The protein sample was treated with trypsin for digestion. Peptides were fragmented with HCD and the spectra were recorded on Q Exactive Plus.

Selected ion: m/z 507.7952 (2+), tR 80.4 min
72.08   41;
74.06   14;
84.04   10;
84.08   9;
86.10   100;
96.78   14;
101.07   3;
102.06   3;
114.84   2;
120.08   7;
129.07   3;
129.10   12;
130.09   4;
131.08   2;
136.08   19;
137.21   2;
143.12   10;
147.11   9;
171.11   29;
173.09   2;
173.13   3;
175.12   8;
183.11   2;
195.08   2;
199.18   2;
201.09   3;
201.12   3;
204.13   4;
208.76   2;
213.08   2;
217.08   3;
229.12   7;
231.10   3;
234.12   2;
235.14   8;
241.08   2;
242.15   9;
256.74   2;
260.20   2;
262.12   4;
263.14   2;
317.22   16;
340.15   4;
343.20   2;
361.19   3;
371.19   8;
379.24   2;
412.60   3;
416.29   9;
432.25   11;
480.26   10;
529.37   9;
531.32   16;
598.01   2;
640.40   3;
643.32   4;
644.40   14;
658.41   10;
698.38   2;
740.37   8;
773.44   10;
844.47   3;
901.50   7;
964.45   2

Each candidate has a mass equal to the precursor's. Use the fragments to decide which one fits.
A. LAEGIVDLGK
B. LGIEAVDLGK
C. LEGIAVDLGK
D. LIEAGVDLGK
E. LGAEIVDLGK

E.

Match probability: 99%
Peak identities: 86.10 (immonium L/I), 72.08 (immonium V), 171.11 (b2), 531.32 (y5), 317.22 (y3), 644.40 (y6), 129.10 (y1-H2O), 432.25 (y4), 84.04 (immonium E-H2O), 773.44 (y7), 143.12 (a2), 147.11 (y1), 242.15 (b3), 84.08 (immonium K-NH3), 371.19 (b4), 229.12 (int. DL), 901.50 (y9), 204.13 (y2), 130.09 (y1-NH3), 844.47 (y8), 102.06 (immonium E), 201.09 (int. AE), 201.12 (int. DL-CO), 129.07 (int. GA), 101.07 (int. GA-CO), 343.20 (a4), 173.09 (int. AE-CO)